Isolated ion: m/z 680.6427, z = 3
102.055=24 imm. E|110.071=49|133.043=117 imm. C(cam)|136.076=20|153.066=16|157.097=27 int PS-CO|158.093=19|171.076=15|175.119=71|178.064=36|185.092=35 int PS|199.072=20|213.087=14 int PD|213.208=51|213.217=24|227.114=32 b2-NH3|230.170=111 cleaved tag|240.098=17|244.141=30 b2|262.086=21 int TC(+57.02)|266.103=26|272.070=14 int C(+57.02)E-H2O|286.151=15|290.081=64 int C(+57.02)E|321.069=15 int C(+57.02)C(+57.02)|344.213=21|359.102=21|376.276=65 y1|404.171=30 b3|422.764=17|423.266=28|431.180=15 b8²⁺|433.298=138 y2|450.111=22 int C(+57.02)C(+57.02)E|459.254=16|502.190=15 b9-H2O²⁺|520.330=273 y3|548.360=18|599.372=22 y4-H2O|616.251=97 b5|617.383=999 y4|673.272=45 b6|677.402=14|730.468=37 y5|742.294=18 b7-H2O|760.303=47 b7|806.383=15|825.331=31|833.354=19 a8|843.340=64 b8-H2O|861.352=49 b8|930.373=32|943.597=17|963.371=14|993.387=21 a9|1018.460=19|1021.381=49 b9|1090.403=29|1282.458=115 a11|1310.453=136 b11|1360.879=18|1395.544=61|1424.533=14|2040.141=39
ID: SRC(+57.02)PDGSTC(+57.02)C(+57.02)ELPSGK(+229.16)
Confidence: 0.99
Chemical formula: C77[13C]4H135N24[15N]O30S3; Theoretical neutral mass: 2038.9073 Da; Precursor mass error: -0.5 ppm; Backbone bonds with an ion: 12 of 15; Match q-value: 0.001; Organism: Homo sapiens

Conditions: Material from Homo sapiens was analysed. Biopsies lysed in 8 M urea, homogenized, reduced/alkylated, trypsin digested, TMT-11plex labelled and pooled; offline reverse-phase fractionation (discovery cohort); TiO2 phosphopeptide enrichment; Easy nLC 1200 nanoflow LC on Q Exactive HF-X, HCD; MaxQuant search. The sample: material: esophageal biopsy; multiplexed: Barrett's esophagus, paired adjacent normal and non-Barrett's control biopsies. The peptides come from proteins digested with trypsin. What were the spectra measured on? Q Exactive HF-X. Where isotope peaks gave a fragment's charge, it was converted to its singly charged m/z.